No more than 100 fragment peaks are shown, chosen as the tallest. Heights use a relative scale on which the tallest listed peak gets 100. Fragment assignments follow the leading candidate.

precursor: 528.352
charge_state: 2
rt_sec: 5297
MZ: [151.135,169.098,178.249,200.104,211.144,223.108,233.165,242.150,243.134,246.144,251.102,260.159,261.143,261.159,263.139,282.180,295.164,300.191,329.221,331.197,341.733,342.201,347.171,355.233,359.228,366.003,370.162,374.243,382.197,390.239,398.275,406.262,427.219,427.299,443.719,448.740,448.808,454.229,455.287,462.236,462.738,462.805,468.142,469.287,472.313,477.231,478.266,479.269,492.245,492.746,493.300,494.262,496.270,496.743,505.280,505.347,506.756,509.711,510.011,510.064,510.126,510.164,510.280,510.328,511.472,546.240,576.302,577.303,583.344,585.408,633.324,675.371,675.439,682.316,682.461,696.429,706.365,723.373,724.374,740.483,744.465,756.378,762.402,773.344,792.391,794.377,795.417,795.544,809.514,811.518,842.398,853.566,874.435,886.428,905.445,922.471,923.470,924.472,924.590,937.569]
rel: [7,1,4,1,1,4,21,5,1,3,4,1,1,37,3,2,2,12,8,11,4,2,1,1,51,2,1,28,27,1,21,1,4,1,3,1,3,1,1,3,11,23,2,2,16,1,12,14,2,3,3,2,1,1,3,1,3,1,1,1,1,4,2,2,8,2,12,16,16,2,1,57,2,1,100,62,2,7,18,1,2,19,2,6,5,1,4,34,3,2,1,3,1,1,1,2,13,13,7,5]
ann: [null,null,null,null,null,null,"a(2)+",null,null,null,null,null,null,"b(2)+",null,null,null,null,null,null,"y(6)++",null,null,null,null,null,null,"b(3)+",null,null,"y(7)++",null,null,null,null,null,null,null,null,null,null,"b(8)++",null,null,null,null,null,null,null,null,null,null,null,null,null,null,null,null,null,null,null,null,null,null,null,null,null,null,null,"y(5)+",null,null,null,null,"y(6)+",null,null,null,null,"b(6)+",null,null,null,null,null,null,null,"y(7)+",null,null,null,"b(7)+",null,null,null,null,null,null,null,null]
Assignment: FLLPLRIAL [near certain, 99%]
PTMs: none; Calculated mass: 1054.6903 Da; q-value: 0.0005; Species: Homo sapiens; Precursor neutral mass: 1054.689 Da; Stretches of unproven order: F1-L2, L5-R6
Probably mixed in: LLQDIILQV/2 at m/z 527.83, with y(2)+ at 246.144; b(3)+ at 355.233; y(3)+ at 359.228; y(4)+ at 472.313; b(5)+ at 583.344; b(6)+ at 696.429; b(7)+ at 809.514; b(8)+ at 937.569

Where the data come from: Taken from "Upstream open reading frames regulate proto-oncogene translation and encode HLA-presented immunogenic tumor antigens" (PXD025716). Organism: Homo sapiens. Immunopeptidome study searching for HLA class I ligands derived from upstream open reading frames (uORFs) in malignant and benign tissues to find tumor-associated antigens. This deposit holds only benign CD34-enriched hematopoietic progenitor cells from five donors, each measured in 3 to 5 technical replicate injections. Sample conditions: material: CD34-enriched hematopoietic progenitor cells from mobilized blood; clinical group: benign (no hematological malignancy); extract: HLA class I peptides (W6/32 immunoaffinity); method: nano-LC-MS/MS, Orbitrap Fusion Lumos, CID, positive. Prep note: protease digestion skipped. Fragmentation type: CID.